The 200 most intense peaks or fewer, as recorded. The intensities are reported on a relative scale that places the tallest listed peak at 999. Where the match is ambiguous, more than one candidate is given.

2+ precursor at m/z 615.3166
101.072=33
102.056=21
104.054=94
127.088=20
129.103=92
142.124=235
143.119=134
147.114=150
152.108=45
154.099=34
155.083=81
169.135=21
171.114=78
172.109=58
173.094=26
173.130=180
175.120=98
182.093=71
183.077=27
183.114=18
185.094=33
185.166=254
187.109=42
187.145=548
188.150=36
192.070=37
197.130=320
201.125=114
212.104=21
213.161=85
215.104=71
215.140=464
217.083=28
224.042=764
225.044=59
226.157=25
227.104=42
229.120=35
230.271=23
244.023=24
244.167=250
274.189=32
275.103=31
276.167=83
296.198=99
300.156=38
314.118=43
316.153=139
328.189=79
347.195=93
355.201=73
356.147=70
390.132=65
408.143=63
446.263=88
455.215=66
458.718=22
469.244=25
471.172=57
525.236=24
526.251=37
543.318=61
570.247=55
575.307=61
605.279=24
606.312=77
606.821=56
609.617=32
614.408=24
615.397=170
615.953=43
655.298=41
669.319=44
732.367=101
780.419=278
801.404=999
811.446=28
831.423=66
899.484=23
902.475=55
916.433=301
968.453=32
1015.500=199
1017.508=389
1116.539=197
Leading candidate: ITVDPEEVAEK
Confidence in the match: 99%
Other possibilities: none
Molecular formula: C53H88N12O21; Mass error: -0.0 ppm; Bond coverage: 8 of 10; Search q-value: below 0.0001; Protein match: Bifunctional malic/malolactic enzyme (ytsJ, O34962); Position in protein: 391-401; Precursor neutral mass: 1228.619 Da
Interpreted peaks:
102.056 → imm. E
129.103 → y(1)-H2O
143.119 → internal VA-CO
147.114 → y(1)
171.114 → internal VA
173.130 → internal TV-CO
183.114 → internal TV-H2O
187.109 → internal VD-CO
187.145 → a(2)
188.150 → a(2) 13C
197.130 → b(2)-H2O
201.125 → internal TV
215.104 → internal VD
215.140 → b(2)
227.104 → internal PE
229.120 → internal EV
296.198 → b(3)-H2O
300.156 → internal EVA
316.153 → internal TVD
347.195 → y(3)
356.147 → internal PEE
446.263 → y(4)
455.215 → internal PEEV
458.718 → y(8)(2+)
471.172 → internal DPEE
526.251 → internal PEEVA
575.307 → y(5)
606.312 → p-H2O(2+)
655.298 → internal PEEVAE
801.404 → y(7)
916.433 → y(8)
1015.500 → y(9)
1116.539 → y(10)

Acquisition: The sample comes from Bacillus subtilis subsp. subtilis str. 168. Experimental condition: strain: 168. Proteins were proteolysed with trypsin. The spectra were recorded on Q Exactive.